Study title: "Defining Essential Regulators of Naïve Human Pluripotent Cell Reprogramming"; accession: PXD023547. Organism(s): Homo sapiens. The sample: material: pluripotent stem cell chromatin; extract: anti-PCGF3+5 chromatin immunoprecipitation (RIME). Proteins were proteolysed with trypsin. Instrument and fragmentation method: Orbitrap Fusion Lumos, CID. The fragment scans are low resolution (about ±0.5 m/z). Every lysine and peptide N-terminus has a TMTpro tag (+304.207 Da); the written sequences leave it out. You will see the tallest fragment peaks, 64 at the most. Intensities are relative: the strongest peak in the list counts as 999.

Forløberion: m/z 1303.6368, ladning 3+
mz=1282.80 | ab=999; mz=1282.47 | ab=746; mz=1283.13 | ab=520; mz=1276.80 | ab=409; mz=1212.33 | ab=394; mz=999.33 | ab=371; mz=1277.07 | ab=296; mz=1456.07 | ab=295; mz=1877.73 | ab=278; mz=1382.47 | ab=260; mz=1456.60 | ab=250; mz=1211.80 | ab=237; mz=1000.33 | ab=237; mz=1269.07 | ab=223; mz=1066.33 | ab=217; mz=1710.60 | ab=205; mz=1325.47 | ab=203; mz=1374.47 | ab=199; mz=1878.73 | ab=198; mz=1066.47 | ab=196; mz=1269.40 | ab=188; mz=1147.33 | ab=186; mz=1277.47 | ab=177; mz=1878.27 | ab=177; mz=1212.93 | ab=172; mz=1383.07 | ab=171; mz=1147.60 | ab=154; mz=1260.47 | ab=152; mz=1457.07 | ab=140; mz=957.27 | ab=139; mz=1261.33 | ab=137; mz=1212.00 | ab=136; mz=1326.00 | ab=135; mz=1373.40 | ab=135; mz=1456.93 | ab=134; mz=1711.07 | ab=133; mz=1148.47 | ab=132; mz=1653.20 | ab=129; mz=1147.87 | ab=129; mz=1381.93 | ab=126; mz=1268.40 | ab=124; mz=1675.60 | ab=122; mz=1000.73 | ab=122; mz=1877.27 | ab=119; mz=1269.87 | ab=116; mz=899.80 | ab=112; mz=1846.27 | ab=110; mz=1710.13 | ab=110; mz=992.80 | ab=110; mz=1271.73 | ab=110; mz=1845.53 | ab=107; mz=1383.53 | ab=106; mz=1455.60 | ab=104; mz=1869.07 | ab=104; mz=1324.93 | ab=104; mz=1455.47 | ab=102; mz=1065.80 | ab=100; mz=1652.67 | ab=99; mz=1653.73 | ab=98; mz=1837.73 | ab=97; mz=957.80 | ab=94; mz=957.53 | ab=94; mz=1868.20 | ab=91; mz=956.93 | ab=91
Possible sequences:
* ADNN[Deamidated]FNKEQQNAFYEILNM[Oxidation]PNLNEEQR (very low)
* ADN[Deamidated]NFNKEQQNAFYEILNM[Oxidation]PNLNEEQR (very low)
* ADNNFN[Deamidated]KEQQNAFYEILNM[Oxidation]PNLNEEQR (very low)
* ADNNFNKEQ[Deamidated]QNAFYEILNM[Oxidation]PNLNEEQR (very low)
The fragments leave the site open.
Annotated peaks (best match): 957.27 (b11(2+)), 992.80 (b12(2+)), 999.33 (y8 or y16(2+)), 1066.33 (b13(2+)), 1147.60 (b14(2+)), 1212.33 (b15(2+)), 1260.47 (y10), 1261.33 (y10+i), 1325.47 (b17(2+)), 1373.40 (b18-H2O(2+) or y11), 1382.47 (b18(2+)), 1710.13 (y25(2+)), 1868.20 (b26(2+))